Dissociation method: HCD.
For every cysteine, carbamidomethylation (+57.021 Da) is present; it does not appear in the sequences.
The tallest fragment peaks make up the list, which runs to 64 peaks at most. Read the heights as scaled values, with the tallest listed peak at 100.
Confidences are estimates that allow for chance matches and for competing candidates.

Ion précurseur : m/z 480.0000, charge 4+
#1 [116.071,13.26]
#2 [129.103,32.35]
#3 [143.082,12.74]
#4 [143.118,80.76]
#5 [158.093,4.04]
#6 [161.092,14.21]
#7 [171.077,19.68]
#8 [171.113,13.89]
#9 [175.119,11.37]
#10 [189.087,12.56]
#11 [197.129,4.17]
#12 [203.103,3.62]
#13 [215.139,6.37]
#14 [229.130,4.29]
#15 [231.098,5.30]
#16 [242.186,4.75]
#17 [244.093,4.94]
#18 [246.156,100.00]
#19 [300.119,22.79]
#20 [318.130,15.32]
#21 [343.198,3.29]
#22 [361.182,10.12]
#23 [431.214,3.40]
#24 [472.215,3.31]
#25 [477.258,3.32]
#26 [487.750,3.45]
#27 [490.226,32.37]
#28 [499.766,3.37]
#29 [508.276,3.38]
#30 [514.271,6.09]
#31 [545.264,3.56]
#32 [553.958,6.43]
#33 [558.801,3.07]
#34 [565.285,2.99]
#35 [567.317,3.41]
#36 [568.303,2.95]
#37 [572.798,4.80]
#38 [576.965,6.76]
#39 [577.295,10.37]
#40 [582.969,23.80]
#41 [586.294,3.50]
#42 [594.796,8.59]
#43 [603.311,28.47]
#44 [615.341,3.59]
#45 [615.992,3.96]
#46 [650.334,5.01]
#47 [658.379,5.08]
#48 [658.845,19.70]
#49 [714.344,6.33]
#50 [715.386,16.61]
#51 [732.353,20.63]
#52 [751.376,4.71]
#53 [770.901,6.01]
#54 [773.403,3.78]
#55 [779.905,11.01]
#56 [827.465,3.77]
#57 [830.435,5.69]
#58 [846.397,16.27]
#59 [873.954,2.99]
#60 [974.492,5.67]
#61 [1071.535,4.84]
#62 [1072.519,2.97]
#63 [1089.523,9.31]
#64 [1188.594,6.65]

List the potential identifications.
AVSTEIKVDKNEIEDAR (prob. 90%)

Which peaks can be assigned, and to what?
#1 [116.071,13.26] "unassigned"
#2 [129.103,32.35] "unassigned"
#3 [143.082,12.74] "unassigned"
#4 [143.118,80.76] "a2"
#5 [158.093,4.04] "y1-NH3"
#6 [161.092,14.21] "internal-ST-CO"
#7 [171.077,19.68] "internal-ST-H2O"
#8 [171.113,13.89] "b2"
#9 [175.119,11.37] "y1"
#10 [189.087,12.56] "internal-ST"
#11 [197.129,4.17] "unassigned"
#12 [203.103,3.62] "internal-TE-CO"
#13 [215.139,6.37] "unassigned"
#14 [229.130,4.29] "y2-NH3"
#15 [231.098,5.30] "internal-TE"
#16 [242.186,4.75] "internal-IK"
#17 [244.093,4.94] "internal-NE"
#18 [246.156,100.00] "y2"
#19 [300.119,22.79] "internal-STE-H2O"
#20 [318.130,15.32] "internal-STE"
#21 [343.198,3.29] "internal-KVD"
#22 [361.182,10.12] "y3"
#23 [431.214,3.40] "internal-STEI"
#24 [472.215,3.31] "y4-H2O"
#25 [477.258,3.32] "y12+++"
#26 [487.750,3.45] "y8++"
#27 [490.226,32.37] "y4"
#28 [499.766,3.37] "unassigned"
#29 [508.276,3.38] "unassigned"
#30 [514.271,6.09] "unassigned"
#31 [545.264,3.56] "y9++"
#32 [553.958,6.43] "y14+++"
#33 [558.801,3.07] "unassigned"
#34 [565.285,2.99] "unassigned"
#35 [567.317,3.41] "unassigned"
#36 [568.303,2.95] "unassigned"
#37 [572.798,4.80] "unassigned"
#38 [576.965,6.76] "unassigned"
#39 [577.295,10.37] "unassigned"
#40 [582.969,23.80] "y15+++"
#41 [586.294,3.50] "unassigned"
#42 [594.796,8.59] "y10++"
#43 [603.311,28.47] "y5"
#44 [615.341,3.59] "unassigned"
#45 [615.992,3.96] "y16+++"
#46 [650.334,5.01] "y11-NH3++"
#47 [658.379,5.08] "unassigned"
#48 [658.845,19.70] "y11++"
#49 [714.344,6.33] "y6-H2O"
#50 [715.386,16.61] "y12++"
#51 [732.353,20.63] "y6"
#52 [751.376,4.71] "unassigned"
#53 [770.901,6.01] "y13-H2O++"
#54 [773.403,3.78] "unassigned"
#55 [779.905,11.01] "y13++"
#56 [827.465,3.77] "unassigned"
#57 [830.435,5.69] "y14++"
#58 [846.397,16.27] "y7"
#59 [873.954,2.99] "y15++"
#60 [974.492,5.67] "y8"
#61 [1071.535,4.84] "unassigned"
#62 [1072.519,2.97] "unassigned"
#63 [1089.523,9.31] "y9"
#64 [1188.594,6.65] "y10"

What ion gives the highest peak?
That peak, m/z 246.156, is y2: the last 2 residues (AR), charge 1+.

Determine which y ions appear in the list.
y1, y2, y3, y4, y5, y6, y7, y8, y9, y10, y11, y12, y13, y14, y15 and y16.